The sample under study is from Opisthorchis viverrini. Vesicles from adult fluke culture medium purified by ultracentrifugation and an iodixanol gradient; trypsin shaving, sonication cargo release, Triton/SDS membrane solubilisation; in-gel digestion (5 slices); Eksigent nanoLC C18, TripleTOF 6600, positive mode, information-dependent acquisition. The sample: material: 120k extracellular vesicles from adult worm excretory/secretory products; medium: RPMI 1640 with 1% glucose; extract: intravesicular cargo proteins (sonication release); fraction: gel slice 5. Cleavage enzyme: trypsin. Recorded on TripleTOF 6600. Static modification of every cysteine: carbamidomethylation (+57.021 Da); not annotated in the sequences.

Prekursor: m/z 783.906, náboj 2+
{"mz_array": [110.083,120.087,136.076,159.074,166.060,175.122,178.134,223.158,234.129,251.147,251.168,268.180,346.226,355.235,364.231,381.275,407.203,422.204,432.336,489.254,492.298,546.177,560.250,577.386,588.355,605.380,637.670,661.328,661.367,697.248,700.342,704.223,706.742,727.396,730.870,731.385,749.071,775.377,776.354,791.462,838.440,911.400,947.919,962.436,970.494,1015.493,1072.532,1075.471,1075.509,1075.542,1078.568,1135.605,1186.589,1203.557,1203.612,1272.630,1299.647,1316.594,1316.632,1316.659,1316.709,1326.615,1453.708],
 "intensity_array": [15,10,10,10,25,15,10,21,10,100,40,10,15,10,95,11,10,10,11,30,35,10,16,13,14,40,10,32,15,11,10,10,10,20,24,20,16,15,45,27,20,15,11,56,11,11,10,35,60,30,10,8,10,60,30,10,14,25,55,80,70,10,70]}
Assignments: 175.122 is y_1; 489.254 is y_4; 661.328 is y_6; 776.354 is y_7; 962.436 is y_8; 1075.509 is y_9; 1203.557 is y_10; 1316.659 is y_11; 1453.708 is y_12; 251.147 is b_2; 364.231 is b_3; 492.298 is b_4; 605.380 is b_5; 791.462 is b_6; 1078.568 is b_9; 1135.605 is b_10; 1186.589 is y_10-17; 1299.647 is y_11-17; 346.226 is b_3-18; 588.355 is b_5-17; 223.158 is a_2; 577.386 is a_5; 775.377 is p-17^2+; 355.235 is internal LQL
Peptide candidates:
1) LHLQLWDTAGQER: near certain
Chemical formula: C69H107N21O21
Theoretical neutral mass: 1565.7950 Da
Matched intensity: 56%
Cleavages seen: 10 of 12
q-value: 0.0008
Measured neutral mass: 1565.797 Da